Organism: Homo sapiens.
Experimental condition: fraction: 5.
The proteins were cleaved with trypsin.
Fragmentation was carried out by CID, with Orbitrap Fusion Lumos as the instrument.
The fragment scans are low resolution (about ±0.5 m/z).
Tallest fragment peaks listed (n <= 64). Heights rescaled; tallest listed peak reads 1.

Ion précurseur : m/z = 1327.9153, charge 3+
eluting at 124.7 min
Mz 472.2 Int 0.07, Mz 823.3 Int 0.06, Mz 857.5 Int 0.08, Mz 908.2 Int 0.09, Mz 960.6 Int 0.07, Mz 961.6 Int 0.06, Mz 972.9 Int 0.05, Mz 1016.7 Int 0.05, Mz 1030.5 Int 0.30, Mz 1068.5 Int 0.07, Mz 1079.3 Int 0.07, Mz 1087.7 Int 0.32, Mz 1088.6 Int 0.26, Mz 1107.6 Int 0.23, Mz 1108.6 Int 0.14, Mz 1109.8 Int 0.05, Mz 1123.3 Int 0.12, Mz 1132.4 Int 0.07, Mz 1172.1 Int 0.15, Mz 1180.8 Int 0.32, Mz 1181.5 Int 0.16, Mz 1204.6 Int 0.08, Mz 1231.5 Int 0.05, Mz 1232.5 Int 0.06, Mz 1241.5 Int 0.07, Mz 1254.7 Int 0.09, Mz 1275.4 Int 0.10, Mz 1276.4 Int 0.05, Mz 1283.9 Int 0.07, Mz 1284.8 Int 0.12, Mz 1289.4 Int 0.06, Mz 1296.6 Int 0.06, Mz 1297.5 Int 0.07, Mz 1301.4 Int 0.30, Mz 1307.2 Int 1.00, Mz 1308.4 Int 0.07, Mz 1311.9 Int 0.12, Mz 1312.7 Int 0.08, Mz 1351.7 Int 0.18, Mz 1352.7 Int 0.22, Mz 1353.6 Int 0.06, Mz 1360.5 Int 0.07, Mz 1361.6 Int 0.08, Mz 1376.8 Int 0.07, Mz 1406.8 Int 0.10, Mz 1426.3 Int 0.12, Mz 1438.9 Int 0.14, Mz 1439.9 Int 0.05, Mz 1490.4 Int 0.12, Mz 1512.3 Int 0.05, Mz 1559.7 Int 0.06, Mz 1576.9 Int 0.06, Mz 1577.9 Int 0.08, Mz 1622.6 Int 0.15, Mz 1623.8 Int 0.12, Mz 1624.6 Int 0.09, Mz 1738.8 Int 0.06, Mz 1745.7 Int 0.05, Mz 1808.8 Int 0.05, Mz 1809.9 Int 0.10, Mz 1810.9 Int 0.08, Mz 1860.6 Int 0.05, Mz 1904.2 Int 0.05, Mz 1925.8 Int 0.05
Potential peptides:
  [TMT6plex]-LEITNC[Carbamidomethyl]FPFPQHTEDDADFDEVQYQM[Oxidation]EMMR | outside chance, 35%
  [TMT6plex]-LEITNC[Carbamidomethyl]FPFPQHTEDDADFDEVQYQMEM[Oxidation]MR | outside chance, 30%
  [TMT6plex]-LEITNC[Carbamidomethyl]FPFPQHTEDDADFDEVQYQMEMM[Oxidation]R | outside chance, 30%
Source protein: Eukaryotic translation initiation factor 3 subunit H (EIF3H, O15372)
Position in protein: 76-105
Neutral mass: 3980.724 Da
Fragment annotation for the first candidate:
- 472.2: b2
- 823.3: y6-H2O
- 857.5: b12++
- 908.2: b13++
- 960.6: b6
- 1087.7: b16++
- 1107.6: b7
- 1108.6: b7 13C
- 1123.3: b17++
- 1132.4: y8
- 1180.8: b18++
- 1204.6: b8
- 1231.5: y9
- 1307.2: y21-H2O++
- 1311.9: b20++
- 1351.7: b9
- 1360.5: y10
- 1361.6: y10 13C
- 1559.7: b11-NH3
- 1576.9: b11
- 1622.6: y12
- 1808.8: y14
- 1904.2: b29++